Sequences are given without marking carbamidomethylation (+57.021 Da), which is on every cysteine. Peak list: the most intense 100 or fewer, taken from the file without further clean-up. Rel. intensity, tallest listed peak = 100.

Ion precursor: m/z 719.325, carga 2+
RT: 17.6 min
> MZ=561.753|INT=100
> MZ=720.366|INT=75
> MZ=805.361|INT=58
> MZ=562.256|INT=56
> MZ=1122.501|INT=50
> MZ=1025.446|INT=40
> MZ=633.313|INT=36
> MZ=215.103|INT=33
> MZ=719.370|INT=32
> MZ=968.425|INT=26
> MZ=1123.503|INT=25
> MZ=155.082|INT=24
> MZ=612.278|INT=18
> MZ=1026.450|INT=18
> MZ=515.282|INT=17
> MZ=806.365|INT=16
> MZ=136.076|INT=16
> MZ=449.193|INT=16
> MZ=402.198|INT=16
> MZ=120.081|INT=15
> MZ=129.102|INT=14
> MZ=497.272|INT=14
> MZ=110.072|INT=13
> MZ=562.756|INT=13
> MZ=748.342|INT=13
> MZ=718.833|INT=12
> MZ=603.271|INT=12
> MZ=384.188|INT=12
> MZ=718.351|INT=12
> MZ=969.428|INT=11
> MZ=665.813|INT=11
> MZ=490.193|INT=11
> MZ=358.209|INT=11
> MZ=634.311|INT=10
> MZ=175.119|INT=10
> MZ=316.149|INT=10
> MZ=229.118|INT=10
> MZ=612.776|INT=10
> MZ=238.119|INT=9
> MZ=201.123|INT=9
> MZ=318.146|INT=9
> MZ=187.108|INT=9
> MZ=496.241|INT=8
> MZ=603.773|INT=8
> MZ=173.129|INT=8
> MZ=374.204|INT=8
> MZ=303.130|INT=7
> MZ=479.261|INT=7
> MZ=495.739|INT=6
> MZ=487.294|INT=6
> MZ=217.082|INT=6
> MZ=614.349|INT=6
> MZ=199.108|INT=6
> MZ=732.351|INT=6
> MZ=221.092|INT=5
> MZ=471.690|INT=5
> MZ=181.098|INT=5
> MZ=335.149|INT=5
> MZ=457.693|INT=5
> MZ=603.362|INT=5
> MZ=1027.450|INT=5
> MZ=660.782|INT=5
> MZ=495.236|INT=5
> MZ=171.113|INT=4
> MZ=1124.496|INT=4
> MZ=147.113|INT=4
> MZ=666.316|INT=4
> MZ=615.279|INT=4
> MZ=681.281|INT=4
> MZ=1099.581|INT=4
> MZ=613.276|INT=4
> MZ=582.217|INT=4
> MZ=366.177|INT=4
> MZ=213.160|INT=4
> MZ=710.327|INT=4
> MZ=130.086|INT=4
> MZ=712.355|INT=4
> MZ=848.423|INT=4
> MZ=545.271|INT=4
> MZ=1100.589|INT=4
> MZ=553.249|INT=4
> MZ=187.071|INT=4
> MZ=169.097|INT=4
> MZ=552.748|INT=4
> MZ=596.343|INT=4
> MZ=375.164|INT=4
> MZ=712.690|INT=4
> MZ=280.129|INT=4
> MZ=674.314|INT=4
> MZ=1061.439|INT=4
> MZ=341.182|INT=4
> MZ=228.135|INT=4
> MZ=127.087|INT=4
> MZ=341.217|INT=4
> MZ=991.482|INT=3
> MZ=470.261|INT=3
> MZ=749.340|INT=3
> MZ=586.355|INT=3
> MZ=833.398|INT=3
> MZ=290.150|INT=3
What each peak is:
561.753 y10++
805.361 y7
562.256 y10++ iso1
1122.501 y10
1025.446 y9
633.313 y5
215.103 b2
968.425 y8
1123.503 y10 iso1
155.082 internal-PG
612.278 y11++
1026.450 y9 iso1
806.365 y7 iso1
136.076 Imm-Y
449.193 y3
562.756 y10++ iso2
748.342 y6
603.271 y11-H2O++
969.428 y8 iso1
490.193 internal-PGYGD
634.311 y5 iso1
175.119 y1
316.149 b3
612.776 y11++ iso1
318.146 internal-PGY
187.108 a2
603.773 y11-H2O++ iso1
217.082 internal-DT
199.108 internal-TP
221.092 internal-GY
181.098 internal-TP-H2O
335.149 y2
1027.450 y9 iso2
660.782 y12-H2O++
171.113 internal-TP-CO
615.279 b6-H2O
613.276 y11++ iso2
553.249 y10-H2O++ iso1
187.071 internal-DA
552.748 y10-H2O++
375.164 internal-PGYG
228.135 internal-IN
127.087 internal-PG-CO
749.340 y6 iso1
Putative peptide: VDTPGYGDAINCR [firm]
Mods: only the fixed ones
Matched intensity: 61%
Protein match: Septin-2 (SEPTIN2, Q15019)
Measured neutral mass: 1436.635 Da
Order not fixed by the main ion series: V1-D2, A9-I10

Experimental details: Origin (species): Homo sapiens. The sample: run type: fraction series; strain: Hep3B; material: cells; health: hepatocellular carcinoma; method: Q Exactive, data-dependent LC-MS/MS; fraction: fraction 21. The experiment used HCD for fragmentation.